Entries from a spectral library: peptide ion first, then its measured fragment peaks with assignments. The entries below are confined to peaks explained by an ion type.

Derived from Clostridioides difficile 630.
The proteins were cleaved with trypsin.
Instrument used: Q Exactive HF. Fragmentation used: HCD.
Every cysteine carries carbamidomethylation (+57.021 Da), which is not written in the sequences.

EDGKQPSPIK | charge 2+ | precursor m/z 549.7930
(102.056, 0.04) "a1"
(129.102, 1.00) "y1-H2O"
(130.087, 0.55) "y1-NH3"
(147.113, 0.70) "y1"
(157.097, 0.03) "int. PS-CO"
(167.082, 0.03) "int. PS-H2O"
(183.149, 0.20) "int. PI-CO"
(185.094, 0.02) "int. PS"
(186.124, 0.42) "int. GK"
(211.145, 0.09) "int. PI"
(217.082, 0.02) "a2"
(227.067, 0.14) "b2-H2O"
(245.078, 0.03) "b2"
(260.197, 0.11) "y2"
(314.183, 0.09) "int. GKQ"
(339.239, 0.03) "y3-H2O"
(357.249, 0.60) "y3"
(362.666, 0.07) "b7-H2O^2"
(395.230, 0.09) "int. PSPI"
(411.194, 0.14) "b8-H2O^2"
(412.184, 0.17) "b4-H2O"
(427.759, 0.17) "y8^2"
(429.209, 0.11) "int. DGKQ"
(444.280, 0.16) "y4"
(485.271, 0.11) "y9^2"
(523.327, 0.13) "y5-H2O"
(540.242, 0.55) "b5-H2O"
(540.789, 0.63) "prec-H2O^2"
(558.252, 0.19) "b5"
(637.290, 0.04) "b6-H2O"
(651.383, 0.24) "y6-H2O"
(652.368, 0.57) "y6-NH3"
(669.391, 0.14) "y6"
(724.327, 0.27) "b7-H2O"
(742.334, 0.07) "b7"
(797.489, 0.03) "y7"
(821.371, 0.03) "b8-H2O"
(854.504, 0.22) "y8"
(934.467, 0.13) "b9-H2O"
(952.484, 0.03) "b9"
(969.535, 0.03) "y9"
Probability correct: 0.99

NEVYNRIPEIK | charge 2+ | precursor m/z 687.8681
(102.056, 0.13) "imm. E"
(129.103, 0.82) "y1-H2O"
(130.087, 0.61) "y1-NH3"
(136.076, 0.52) "imm. Y"
(147.113, 1.00) "y1"
(216.098, 0.29) "a2"
(226.082, 0.16) "b2-H2O"
(244.093, 0.56) "b2"
(260.197, 0.48) "y2"
(340.187, 0.05) "int. IPE"
(343.163, 0.26) "b3"
(392.183, 0.12) "int. EVY"
(486.296, 0.34) "y4"
(566.331, 0.15) "y9^2"
(679.359, 0.09) "prec-NH3^2"
(776.366, 0.29) "b6"
(861.456, 0.05) "a7"
(869.519, 0.11) "y7"
(889.453, 0.26) "b7"
(1015.556, 0.06) "y8-NH3"
(1032.583, 0.52) "y8"
(1087.552, 0.18) "a9"
(1098.531, 0.09) "b9-NH3"
(1115.552, 0.73) "b9"
(1131.648, 0.30) "y9"
(1200.629, 0.10) "a10"
(1228.626, 0.12) "b10"
Probability correct: 0.90

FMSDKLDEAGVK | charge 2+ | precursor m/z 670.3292
(102.056, 0.15) "imm. E"
(104.054, 0.14) "imm. M"
(120.081, 0.64) "imm. F"
(129.103, 1.00) "y1-H2O"
(130.086, 0.45) "y1-NH3"
(147.113, 0.54) "y1"
(251.122, 0.88) "a2"
(279.117, 0.29) "b2"
(303.205, 0.12) "y3"
(374.240, 0.19) "y4"
(503.281, 0.25) "y5"
(531.280, 0.26) "y10^2"
(596.795, 0.31) "y11^2"
(618.315, 0.28) "y6"
(661.825, 0.06) "prec-NH3^2"
(731.395, 0.45) "y7"
(859.489, 0.21) "y8"
(974.518, 0.08) "y9"
(1037.463, 0.06) "b9"
(1061.551, 0.72) "y10"
Probability correct: 0.99